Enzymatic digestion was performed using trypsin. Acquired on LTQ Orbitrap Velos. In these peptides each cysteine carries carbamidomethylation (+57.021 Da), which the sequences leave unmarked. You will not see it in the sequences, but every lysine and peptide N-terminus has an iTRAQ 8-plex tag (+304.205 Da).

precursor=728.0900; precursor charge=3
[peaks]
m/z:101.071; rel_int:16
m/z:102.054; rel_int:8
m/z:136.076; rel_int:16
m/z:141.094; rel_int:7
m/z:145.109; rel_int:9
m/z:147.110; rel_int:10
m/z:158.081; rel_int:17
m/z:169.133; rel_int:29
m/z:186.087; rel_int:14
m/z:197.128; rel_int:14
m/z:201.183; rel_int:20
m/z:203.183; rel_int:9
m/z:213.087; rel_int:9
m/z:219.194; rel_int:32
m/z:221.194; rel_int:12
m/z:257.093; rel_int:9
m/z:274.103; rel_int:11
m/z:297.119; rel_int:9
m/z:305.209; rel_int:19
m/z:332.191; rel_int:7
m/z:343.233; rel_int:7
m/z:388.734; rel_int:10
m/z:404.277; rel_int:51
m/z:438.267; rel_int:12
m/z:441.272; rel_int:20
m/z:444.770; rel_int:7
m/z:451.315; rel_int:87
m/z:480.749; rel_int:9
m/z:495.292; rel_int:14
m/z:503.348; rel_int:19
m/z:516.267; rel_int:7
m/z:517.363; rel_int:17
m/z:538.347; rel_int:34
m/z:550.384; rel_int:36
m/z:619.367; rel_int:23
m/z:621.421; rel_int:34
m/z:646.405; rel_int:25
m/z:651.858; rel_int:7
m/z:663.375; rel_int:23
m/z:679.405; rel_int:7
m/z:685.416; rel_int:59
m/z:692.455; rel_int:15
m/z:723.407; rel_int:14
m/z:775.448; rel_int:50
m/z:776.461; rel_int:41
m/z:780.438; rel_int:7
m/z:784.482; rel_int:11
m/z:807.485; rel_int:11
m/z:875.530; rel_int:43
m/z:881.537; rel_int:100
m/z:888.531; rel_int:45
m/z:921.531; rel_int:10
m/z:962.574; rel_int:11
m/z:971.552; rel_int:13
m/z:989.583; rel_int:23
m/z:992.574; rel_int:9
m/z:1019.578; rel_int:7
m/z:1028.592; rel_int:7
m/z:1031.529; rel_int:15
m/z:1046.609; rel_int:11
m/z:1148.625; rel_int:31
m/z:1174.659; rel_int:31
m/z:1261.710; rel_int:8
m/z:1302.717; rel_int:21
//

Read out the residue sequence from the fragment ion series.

For precursor m/z 728.0900 and charge 3+: neutral mass 2181.248 Da.

Take water plus a proton (19.018) as the start and read the y series from the C-terminus:
y1 451.315: +432.297 = K(+304.21)
y2 550.384: +99.069 = V
y3 621.421: +71.037 = A
y4 692.455: +71.034 = A
y5 807.485: +115.030 = D
y6 921.531: +114.046 = N
Last y ion to MH+: 1260.72 = an open gap

b series | from N-terminus | start H+ (1.007):
b1 404.277: +403.270 = V with the terminal +304.21
b2 503.348: +99.071 = V
b3 663.375: +160.027 = C(+57.02)
b4 776.461: +113.086 = L/I
b5 875.530: +99.069 = V
b7 1019.578: +144.048 = tentatively G + S, order unknown
b8 1148.625: +129.047 = E
b9 1261.710: +113.085 = L/I

These steps get as far as VVCLV[144.048]ELNDAAVK, leaving the gaps open. Each L may be isoleucine.

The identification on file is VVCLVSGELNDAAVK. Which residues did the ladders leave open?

SG weighs 144.053, for the gap of 144.048.
The peptide's calculated mass is 2181.229 Da.

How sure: probable, 90%
Interpreted peaks: 102.05 [E immonium] | 274.10 [int. SGE] | 305.21 [whole tag] | 404.28 [b1] | 451.32 [y1] | 503.35 [b2] | 550.38 [y2] | 621.42 [y3] | 663.38 [b3] | 692.46 [y4] | 776.46 [b4] | 807.49 [y5] | 875.53 [b5] | 921.53 [y6] | 1019.58 [b7] | 1148.63 [b8] | 1261.71 [b9]